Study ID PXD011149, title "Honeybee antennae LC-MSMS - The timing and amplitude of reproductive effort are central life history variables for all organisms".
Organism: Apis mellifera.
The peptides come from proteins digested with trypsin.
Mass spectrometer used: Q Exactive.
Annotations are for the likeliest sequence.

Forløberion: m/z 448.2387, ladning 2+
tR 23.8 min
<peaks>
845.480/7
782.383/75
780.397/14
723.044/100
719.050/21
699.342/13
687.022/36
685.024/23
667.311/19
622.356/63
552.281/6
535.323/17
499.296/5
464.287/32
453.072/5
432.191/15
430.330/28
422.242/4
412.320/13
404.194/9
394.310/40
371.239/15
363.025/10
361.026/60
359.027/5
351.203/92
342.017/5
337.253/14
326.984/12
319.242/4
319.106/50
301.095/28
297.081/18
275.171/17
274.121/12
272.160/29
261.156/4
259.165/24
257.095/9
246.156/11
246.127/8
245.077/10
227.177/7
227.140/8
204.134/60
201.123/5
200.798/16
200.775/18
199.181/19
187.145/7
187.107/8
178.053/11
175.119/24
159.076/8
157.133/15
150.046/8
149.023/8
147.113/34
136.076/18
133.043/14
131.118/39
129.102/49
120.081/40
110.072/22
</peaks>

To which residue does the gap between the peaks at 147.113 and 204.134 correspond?
Observed difference: 57.021. Matching residue: glycine (G). Residue mass: 57.021.

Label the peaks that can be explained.
  147.11 y1 +K
  204.13 y2 +G
  351.20 y3 +F
  464.29 y4 +L
  535.32 y5 +A
  622.36 y6 +S
  782.38 y7 +C(cam)
  274.12 b2 +IC(cam)
  432.19 b4 +SA
  129.10 y1-H2O
  187.11 y2-NH3
  246.13 a2
  404.19 a4
  272.16 internal SAL
  301.10 internal C(cam)SA-H2O
  319.11 internal C(cam)SA
  120.08 Imm-F
  133.04 Imm-C(cam)

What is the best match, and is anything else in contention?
{"IC(cam)SALFGK": "99%"}

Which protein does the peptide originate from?
Glycerol-3-phosphate dehydrogenase [NAD(+)] (726445, A0A7M7MN83), residues 102 to 109 (not unique: other genes encoding it, 1).

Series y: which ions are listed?
y1, y2, y3, y4, y5, y6 and y7.